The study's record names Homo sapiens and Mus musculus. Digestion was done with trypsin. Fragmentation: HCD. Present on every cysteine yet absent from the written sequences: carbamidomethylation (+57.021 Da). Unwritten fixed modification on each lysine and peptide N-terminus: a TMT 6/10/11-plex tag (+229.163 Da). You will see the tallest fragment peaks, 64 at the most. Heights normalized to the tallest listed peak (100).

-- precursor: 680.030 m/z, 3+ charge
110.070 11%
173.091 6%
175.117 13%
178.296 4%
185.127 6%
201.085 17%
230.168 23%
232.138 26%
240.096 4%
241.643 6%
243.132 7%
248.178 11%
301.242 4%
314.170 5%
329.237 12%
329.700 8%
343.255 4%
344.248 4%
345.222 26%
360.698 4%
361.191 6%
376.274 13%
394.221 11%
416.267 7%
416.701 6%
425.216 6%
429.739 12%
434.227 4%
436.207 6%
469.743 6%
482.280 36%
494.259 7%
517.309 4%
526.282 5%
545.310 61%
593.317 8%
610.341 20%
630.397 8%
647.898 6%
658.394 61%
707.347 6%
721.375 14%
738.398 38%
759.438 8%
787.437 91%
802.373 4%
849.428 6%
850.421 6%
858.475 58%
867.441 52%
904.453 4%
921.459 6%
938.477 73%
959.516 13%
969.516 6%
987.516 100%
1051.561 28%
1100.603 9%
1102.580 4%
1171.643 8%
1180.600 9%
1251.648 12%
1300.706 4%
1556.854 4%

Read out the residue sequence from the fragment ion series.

From precursor m/z 680.030 and charge 3+, the neutral mass comes to 2037.068 Da.

We read the y series from the C-terminus, starting from water plus a proton (19.018):
y1 175.117: +156.099 = R
y2 232.138: +57.021 = G
y3 345.222: +113.084 = L/I
y4 482.280: +137.058 = H
y5 610.341: +128.061 = Q
y6 738.398: +128.057 = Q
y7 867.441: +129.043 = E
y8 938.477: +71.036 = A
y9 1051.561: +113.084 = L/I
y10 1180.600: +129.039 = E
y11 1251.648: +71.048 = A
Final y -> MH+: 786.43 = a gap that this step does not resolve

b series, N-terminal end first, starting from the mass of a proton (1.007):
b1 329.237: +328.230 = V with the terminal +229.16
b2 416.267: +87.030 = S
b3 545.310: +129.043 = E
b4 658.394: +113.084 = L/I
b5 787.437: +129.043 = E
b6 858.475: +71.038 = A
b7 987.516: +129.041 = E
b8 1100.603: +113.087 = L/I
b9 1171.643: +71.040 = A

The matching sequence is VSELEAELAEQQHLGR, which has a calculated mass of 2037.069 Da. Caveat: nothing in these steps tells L from I.

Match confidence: confident
Annotated peaks: 110.070 -> Imm-H, 173.091 -> int. EA-CO, 175.117 -> y1, 185.127 -> int. LA, 201.085 -> int. EA, 230.168 -> intact tag, 232.138 -> y2, 241.643 -> y4++, 243.132 -> int. EL, 301.242 -> a1, 314.170 -> int. LEA, 329.237 -> b1, 345.222 -> y3, 361.191 -> y6-NH3++, 416.267 -> b2, 425.216 -> y7-H2O++, 434.227 -> y7++, 469.743 -> y8++, 482.280 -> y4, 517.309 -> a3, 526.282 -> y9++, 545.310 -> b3, 593.317 -> y5-NH3, 610.341 -> y5, 630.397 -> a4, 658.394 -> b4, 721.375 -> y6-NH3, 738.398 -> y6, 759.438 -> a5, 787.437 -> b5, 849.428 -> y7-H2O, 850.421 -> y7-NH3, 858.475 -> b6, 867.441 -> y7, 921.459 -> y8-NH3, 938.477 -> y8, 959.516 -> a7, 969.516 -> b7-H2O, 987.516 -> b7, 1051.561 -> y9, 1100.603 -> b8, 1171.643 -> b9, 1180.600 -> y10, 1251.648 -> y11